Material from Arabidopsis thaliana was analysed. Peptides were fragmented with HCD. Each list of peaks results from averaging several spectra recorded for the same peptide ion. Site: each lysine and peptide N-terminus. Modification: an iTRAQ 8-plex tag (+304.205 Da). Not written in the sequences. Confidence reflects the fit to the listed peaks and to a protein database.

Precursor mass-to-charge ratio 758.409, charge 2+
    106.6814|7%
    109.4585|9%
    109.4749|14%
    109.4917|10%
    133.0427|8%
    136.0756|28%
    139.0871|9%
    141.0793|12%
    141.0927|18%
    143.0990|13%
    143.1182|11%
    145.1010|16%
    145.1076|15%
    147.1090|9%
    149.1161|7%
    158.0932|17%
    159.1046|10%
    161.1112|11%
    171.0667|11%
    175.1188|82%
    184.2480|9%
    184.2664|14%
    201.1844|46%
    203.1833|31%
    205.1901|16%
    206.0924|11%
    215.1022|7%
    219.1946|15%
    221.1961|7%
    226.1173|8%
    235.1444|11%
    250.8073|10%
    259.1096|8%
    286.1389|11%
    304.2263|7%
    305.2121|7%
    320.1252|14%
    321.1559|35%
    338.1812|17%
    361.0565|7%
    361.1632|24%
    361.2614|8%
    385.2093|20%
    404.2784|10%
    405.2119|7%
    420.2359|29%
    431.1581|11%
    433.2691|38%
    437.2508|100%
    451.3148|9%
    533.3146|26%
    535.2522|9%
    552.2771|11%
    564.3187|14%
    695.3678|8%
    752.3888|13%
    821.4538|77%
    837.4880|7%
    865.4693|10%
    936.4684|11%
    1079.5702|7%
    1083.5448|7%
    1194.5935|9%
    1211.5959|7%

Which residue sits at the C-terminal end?
R (arginine).

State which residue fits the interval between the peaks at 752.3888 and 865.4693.
Subtraction gives 113.0805, which matches the residue mass of leucine or isoleucine (L/I) (113.0841).

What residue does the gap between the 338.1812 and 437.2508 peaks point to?
That is a gap of 99.0696, so it matches valine (V) (residue mass 99.0684).

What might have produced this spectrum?
QFDGLVDVYR
Reliability: 0.99

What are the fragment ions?
Y immonium = 136.0756; y1-NH3+ = 158.0932; y1+ = 175.1188; internal VD = 215.1022; internal DGL = 286.1389; whole tag = 305.2121; internal FDG = 320.1252; y2-NH3+ = 321.1559; y2+ = 338.1812; internal DGLV = 385.2093; b1+ = 433.2691; y3+ = 437.2508; y4-NH3+ = 535.2522; y4+ = 552.2771; b3+ = 695.3678; b4+ = 752.3888; y7+ = 821.4538; a5+ = 837.4880; b5+ = 865.4693; y8+ = 936.4684; b7+ = 1079.5702; y9+ = 1083.5448

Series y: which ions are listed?
y1, y2, y3, y4, y7, y8 and y9.

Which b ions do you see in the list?
b1, b3, b4, b5 and b7.